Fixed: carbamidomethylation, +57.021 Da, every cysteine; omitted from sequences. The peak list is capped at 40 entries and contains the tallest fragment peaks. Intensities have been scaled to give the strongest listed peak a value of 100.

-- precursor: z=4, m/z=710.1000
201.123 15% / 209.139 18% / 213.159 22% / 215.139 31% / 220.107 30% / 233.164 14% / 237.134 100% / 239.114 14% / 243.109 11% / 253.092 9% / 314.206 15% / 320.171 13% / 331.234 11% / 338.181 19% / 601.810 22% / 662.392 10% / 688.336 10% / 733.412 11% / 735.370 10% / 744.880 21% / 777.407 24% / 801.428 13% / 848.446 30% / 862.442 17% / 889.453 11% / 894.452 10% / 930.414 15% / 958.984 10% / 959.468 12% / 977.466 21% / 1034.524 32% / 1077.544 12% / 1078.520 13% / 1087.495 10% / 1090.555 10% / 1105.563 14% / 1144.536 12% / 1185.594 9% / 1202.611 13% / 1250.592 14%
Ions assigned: y3 331.234, y6 733.412, y7 862.442, y8 977.466, y9 1090.555, y10 1250.592, y15^2 930.414, y19^2 1144.536, b2 237.134, b3 338.181, b13^2 744.880, y3-17 314.206, y8-18 959.468, b3-18 320.171, a2 209.139, internal-IS 201.123, internal-IV 213.159, internal-TI 215.139, internal-HT 239.114, internal-HD 253.092
Candidate: VHTIVISVQ(deam)HDEEVCLDEMRDALK, 0.45; alternatively VHTIVISVQHDEEVCLDEMRDALK via the M+1 peak, 0.45
Protein: S-adenosylmethionine synthase isoform type-2 (MAT2A, P31153)
Species: Homo sapiens
Precursor neutral mass: 2836.371 Da

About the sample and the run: The sample derives from Homo sapiens. Conditions of this sample: material: eutopic endometrial stromal cells; clinical group: control (no endometriosis); method: SILAC spike-in standard, Q Exactive LC-MS/MS. The proteins were cleaved with trypsin. The fragments were produced by HCD.